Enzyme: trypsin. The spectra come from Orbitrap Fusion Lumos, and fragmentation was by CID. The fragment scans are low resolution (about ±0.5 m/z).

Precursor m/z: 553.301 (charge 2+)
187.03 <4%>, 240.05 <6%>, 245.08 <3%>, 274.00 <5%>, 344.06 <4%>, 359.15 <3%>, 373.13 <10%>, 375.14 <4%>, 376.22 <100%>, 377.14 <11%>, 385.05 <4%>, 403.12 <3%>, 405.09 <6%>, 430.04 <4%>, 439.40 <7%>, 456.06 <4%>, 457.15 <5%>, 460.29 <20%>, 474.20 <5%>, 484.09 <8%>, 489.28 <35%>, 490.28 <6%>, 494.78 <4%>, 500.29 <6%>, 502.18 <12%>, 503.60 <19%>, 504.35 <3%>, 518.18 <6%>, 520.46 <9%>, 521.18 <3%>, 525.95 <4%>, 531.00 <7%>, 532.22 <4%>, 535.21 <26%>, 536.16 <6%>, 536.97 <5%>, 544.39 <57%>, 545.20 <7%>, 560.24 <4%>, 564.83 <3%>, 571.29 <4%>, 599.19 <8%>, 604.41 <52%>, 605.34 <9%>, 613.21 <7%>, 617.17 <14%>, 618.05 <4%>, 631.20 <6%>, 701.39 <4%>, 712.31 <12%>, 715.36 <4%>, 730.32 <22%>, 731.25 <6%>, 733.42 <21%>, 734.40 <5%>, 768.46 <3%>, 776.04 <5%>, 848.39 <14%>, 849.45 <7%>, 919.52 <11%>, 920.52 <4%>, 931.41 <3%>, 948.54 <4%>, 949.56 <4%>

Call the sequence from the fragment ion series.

The 2+ precursor at m/z 553.301 corresponds to a neutral mass of 1104.587 Da.

The y-ion series, read from the C-terminus, with a start of 19.018 (water plus a proton):
y1 376.22: +357.20 = K(+229.16)
y2 489.28: +113.06 = L/I
y3 604.41: +115.13 = D
y4 733.42: +129.01 = E
y5 848.39: +114.97 = D
y6 919.52: +71.13 = A
How far from the last y ion to MH+? 186.07 = a gap that fits W, or A + D, or E + G, or S + V (order open)

b series, reading in from the N-terminus, initial value a proton (1.007):
b? 187.03: +186.02 = a gap that fits W, or A + D, or E + G, or S + V (order open)
b? 373.13: +186.10 = a gap that fits W, or A + D, or E + G, or S + V (order open)
b? 502.18: +129.05 = E
b? 617.17: +114.99 = D
b? 730.32: +113.15 = L/I
(MH+ - H2O) less the final b ion: 357.26 = K(+229.16)

These singly charged ions give only part of the sequence: [186.02 Da]ADEDLK[TMT6plex]. Mass does not tell L from I, so L stands for either.

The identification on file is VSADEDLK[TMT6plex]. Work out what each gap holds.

Gap 186.02 -> VS (186.100)
The peptide's calculated mass is 1104.587 Da.

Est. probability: 0.99
Fragment ions:
y1 376.22
y2 489.28
y3 604.41
y4 733.42
y5 848.39
y6 919.52
y6^2 460.29
y7^2 503.60
b2 187.03
b4 373.13
b5 502.18
b6 617.17
b7 730.32
y4-18 715.36
b3-18 240.05
b5-18 484.09
b6-18 599.19
b7-18 712.31
a5 474.20
precursor-18^2 544.39
y1 iso1 377.14
y2 iso1 490.28
y3 iso1 605.34
b6 iso1 618.05
b7 iso1 731.25
y4 iso1 734.40
y5 iso1 849.45
y6 iso1 920.52